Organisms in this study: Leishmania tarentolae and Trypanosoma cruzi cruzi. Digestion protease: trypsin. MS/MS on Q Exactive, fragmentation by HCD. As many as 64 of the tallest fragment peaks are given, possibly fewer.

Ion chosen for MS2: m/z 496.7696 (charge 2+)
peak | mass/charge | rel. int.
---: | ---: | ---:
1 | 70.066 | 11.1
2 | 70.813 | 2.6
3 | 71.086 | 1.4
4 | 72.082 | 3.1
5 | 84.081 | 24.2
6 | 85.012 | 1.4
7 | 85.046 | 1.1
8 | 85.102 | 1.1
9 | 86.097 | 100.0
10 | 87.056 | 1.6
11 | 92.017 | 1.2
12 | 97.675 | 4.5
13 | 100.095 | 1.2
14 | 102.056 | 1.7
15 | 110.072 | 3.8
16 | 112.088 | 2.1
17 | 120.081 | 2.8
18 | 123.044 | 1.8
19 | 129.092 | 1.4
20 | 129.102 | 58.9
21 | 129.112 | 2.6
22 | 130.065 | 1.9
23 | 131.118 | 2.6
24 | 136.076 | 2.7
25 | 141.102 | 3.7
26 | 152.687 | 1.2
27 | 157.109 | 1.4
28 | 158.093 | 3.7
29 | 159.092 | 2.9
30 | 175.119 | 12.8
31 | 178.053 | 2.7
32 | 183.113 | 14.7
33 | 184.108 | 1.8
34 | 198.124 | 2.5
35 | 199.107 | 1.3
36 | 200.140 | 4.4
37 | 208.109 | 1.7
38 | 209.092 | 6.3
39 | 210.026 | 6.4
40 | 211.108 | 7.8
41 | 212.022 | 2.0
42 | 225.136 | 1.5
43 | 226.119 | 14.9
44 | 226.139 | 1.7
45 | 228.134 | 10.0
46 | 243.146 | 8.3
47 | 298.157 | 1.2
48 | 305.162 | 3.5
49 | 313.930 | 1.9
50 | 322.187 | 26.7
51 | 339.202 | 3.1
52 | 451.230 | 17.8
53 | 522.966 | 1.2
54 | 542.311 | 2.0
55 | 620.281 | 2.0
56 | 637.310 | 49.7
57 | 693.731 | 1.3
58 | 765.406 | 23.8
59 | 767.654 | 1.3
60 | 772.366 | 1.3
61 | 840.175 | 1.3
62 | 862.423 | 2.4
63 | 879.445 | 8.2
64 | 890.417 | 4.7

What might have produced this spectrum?
LNKWEFR
ID confidence: high, 99%

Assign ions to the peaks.
  84.081 imm K-17
  86.097 imm L/I
  87.056 imm N
  102.056 imm E
  112.088 imm R-17
  120.081 imm F
  129.112 imm R
  157.109 y1-18
  158.093 y1-17
  159.092 imm W
  175.119 y1
  200.140 a2
  211.108 b2-17
  228.134 b2
  243.146 NK internal
  305.162 y2-17
  322.187 y2
  339.202 b3-17
  451.230 y3
  542.311 b4
  620.281 y4-17
  637.310 y4
  765.406 y5
  862.423 y6-17
  879.445 y6

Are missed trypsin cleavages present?
Yes; the enzyme missed 1, after K3.

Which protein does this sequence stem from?
Uncharacterized protein (LtaPh_3032500, A0A640KPI4, Leishmania tarentolae), residues 184 to 190.

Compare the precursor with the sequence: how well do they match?
That is an error of +0.7 ppm, since the calculated m/z is 496.7693.